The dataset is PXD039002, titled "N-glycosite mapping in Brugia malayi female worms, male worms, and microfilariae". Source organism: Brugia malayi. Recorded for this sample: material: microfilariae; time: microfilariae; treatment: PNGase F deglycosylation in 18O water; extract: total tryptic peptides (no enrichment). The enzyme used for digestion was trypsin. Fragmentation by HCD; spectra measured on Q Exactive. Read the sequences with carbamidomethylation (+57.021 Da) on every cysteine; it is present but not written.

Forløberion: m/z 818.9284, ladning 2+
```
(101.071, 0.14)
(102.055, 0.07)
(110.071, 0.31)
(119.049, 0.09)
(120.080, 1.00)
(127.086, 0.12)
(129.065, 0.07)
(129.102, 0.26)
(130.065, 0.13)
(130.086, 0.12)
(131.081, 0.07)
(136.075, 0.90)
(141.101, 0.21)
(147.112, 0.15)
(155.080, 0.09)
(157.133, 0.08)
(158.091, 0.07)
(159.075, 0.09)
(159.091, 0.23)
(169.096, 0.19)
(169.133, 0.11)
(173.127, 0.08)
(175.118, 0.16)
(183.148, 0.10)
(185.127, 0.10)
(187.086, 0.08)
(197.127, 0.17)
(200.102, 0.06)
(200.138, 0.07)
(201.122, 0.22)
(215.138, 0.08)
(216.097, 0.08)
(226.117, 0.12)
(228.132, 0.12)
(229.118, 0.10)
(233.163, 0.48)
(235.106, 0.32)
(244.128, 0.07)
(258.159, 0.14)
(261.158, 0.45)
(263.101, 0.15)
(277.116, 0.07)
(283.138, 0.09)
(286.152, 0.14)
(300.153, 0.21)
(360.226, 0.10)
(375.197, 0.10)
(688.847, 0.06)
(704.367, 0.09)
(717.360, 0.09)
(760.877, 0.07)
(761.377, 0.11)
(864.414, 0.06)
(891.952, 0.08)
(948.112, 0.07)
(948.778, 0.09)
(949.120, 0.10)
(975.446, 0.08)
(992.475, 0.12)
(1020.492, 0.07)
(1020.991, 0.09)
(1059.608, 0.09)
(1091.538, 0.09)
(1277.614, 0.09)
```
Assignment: FLVWVQNFDINNK - high, 99%
Modified residues: none; Calculated mass: 1635.8409 Da; Mass error: +0.8 ppm; Bonds covered: 7 of 12; From protein: Rab GDP dissociation inhibitor (bma-gdi-1, A0A0H5S9N2); Protein positions: 144-156; Organism: Brugia malayi; Observed mass: 1635.842 Da; Order taken from the database: F1-L2, N7-I10
Peak labels: 101.071 immonium Q; 120.080 immonium F; 129.102 y1-H2O; 130.086 y1-NH3; 147.112 y1; 159.091 immonium W; 233.163 a2; 244.128 y2-NH3; 261.158 b2; 360.226 b3; 375.197 y3; 688.847 y11(2+); 864.414 y7; 975.446 y8-NH3; 992.475 y8; 1091.538 y9; 1277.614 y10